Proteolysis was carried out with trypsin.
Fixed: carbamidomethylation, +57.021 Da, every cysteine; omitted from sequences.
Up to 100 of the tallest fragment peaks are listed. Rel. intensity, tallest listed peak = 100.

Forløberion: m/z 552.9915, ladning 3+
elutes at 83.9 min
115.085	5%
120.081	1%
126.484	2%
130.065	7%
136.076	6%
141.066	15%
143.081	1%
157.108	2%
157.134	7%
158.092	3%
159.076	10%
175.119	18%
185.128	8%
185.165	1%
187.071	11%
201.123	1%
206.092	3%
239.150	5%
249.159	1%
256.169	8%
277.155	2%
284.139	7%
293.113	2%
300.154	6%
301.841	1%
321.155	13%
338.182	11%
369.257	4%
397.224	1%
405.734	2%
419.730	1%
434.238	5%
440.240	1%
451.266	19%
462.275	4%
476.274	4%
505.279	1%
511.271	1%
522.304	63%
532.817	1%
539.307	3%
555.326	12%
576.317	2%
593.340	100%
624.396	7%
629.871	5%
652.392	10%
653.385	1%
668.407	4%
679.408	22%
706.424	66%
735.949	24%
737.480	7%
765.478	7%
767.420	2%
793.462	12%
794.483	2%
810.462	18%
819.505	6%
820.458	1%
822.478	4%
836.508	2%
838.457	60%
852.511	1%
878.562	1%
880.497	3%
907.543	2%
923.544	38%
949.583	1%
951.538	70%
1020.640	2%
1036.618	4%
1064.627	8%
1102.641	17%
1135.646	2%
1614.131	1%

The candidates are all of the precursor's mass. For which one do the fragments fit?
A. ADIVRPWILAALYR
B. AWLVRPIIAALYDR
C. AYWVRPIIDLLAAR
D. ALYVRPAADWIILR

The answer is A. b and y ions matched to peaks: 21 for A, 5 for B, 2 for C and 3 for D.

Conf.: 99%
Ion assignments: 593.340 -> y5, 951.538 -> b8, 706.424 -> y6, 522.304 -> y4, 838.457 -> b7, 923.544 -> a8, 735.949 -> y12 2+, 679.408 -> y11 2+, 451.266 -> y3, 810.462 -> a7, 175.119 -> y1, 1102.641 -> y9, 321.155 -> y2-NH3, 555.326 -> b5, 793.462 -> y13 2+, 338.182 -> y2, 187.071 -> b2, 159.076 -> a2, 1064.627 -> b9, 185.128 -> int(LA), 284.139 -> int(PW), 157.134 -> int(LA-CO), 819.505 -> y7, 136.076 -> Y immonium, 300.154 -> b3, 629.871 -> y10 2+, 434.238 -> y3-NH3, 115.085 -> int(AA-CO), 476.274 -> b8 2+, 539.307 -> int(VRPW), 158.092 -> y1-NH3, 277.155 -> int(LY), 576.317 -> y5-NH3, 157.108 -> y1-H2O, 532.817 -> b9 2+, 249.159 -> int(LY-CO), 419.730 -> b7 2+, 397.224 -> int(PWI), 143.081 -> int(AA), 505.279 -> y4-NH3, 440.240 -> int(RPW)